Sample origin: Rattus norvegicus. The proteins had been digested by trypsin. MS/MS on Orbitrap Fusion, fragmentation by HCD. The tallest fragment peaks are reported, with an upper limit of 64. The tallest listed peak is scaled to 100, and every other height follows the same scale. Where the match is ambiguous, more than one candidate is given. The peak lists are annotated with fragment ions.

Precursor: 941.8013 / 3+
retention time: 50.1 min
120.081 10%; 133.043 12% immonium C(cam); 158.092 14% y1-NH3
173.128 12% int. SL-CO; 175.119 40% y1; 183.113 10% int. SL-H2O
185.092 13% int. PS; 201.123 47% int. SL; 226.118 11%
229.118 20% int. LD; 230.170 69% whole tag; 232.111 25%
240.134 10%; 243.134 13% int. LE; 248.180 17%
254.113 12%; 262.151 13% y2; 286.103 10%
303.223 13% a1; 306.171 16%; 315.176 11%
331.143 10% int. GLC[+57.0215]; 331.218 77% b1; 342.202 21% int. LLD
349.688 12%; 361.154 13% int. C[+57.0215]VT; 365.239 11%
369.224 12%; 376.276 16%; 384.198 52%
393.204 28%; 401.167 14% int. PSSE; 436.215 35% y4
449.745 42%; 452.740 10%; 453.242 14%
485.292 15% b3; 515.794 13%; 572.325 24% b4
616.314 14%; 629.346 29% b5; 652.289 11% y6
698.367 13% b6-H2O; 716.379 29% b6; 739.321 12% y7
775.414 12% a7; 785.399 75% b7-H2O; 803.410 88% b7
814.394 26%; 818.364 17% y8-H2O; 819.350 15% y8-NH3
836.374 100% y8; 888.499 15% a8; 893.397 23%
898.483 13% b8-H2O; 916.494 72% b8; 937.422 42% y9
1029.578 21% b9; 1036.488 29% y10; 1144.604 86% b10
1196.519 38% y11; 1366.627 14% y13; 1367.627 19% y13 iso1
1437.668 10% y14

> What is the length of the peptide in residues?
It has 26 residues.

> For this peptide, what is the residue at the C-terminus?
R = arginine.

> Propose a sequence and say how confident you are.
[+229.1629]-TPGSGSSLLDLEAGLC[+57.0215]VTPSSESSSR (prob. 99%)

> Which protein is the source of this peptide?
Inositol polyphosphate-5-phosphatase F (Inpp5f, A0A8I5ZLP4), residues 1049 to 1074 (not unique: other genes encoding it, 1).

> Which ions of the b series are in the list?
b1, b3, b4, b5, b6, b7, b8, b9 and b10.

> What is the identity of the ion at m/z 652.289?
The ion observed at m/z 652.289 is y6. It represents the last 6 residues (SESSSR), charge 1+.